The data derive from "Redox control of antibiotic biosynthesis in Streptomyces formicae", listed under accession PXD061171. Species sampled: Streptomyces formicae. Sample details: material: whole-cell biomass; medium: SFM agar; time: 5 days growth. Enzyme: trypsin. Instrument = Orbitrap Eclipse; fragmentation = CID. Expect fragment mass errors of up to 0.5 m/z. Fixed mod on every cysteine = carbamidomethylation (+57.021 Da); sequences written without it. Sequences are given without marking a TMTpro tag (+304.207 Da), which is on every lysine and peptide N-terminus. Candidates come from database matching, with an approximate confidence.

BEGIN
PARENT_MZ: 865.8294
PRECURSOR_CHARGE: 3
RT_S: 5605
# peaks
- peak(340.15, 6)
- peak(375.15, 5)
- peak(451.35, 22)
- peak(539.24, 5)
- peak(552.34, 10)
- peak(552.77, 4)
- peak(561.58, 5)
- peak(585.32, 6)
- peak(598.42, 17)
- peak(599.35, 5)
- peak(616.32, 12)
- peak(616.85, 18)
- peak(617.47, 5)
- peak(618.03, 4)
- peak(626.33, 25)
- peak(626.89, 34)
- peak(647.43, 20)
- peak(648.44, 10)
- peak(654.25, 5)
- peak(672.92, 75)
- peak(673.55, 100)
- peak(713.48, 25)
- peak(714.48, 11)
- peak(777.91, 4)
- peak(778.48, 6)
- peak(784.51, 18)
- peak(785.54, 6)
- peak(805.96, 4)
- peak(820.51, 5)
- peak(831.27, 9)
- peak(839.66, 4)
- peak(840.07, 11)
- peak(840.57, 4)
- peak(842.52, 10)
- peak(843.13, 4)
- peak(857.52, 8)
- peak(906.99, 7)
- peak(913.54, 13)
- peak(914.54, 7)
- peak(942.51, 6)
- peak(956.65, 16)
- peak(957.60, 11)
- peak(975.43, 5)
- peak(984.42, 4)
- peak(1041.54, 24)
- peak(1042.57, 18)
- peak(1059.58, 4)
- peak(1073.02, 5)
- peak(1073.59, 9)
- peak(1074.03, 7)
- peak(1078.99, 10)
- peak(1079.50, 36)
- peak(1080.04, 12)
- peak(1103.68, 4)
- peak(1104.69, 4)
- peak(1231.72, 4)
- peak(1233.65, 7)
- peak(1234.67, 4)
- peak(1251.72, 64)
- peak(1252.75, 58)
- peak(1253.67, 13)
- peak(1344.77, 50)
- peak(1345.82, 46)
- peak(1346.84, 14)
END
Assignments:
y1	451.35
y2	598.42
y3	713.48
y4	784.51
y5	913.54
y6	984.42
y7	1041.54
y9	1251.72
y9++	626.33
y12++	820.51
b4	647.43
b6	857.52
b7	956.65
b8	1103.68
b8++	552.34
b9	1231.72
b9++	616.85
b10	1344.77
b10++	672.92
b12++	777.91
b18++	1073.02
b6-H2O	839.66
y2 13C	599.35
b4 13C	648.44
y3 13C	714.48
y4 13C	785.54
y5 13C	914.54
b7 13C	957.60
y7 13C	1042.57
y9 13C	1252.75
b10 13C	1345.82
Likeliest peptide: LGATPIVM(ox)QLPIGAEADFK, very strong
Modifications: oxidation on M8 | Molecular formula: C106[13C]14H197N23[15N]4O33S | Calculated mass: 2594.4639 Da | Mass error: +1.0 ppm | Share of listed intensity explained: 62% | Cleavages seen: 13 of 18 | Species: Streptomyces formicae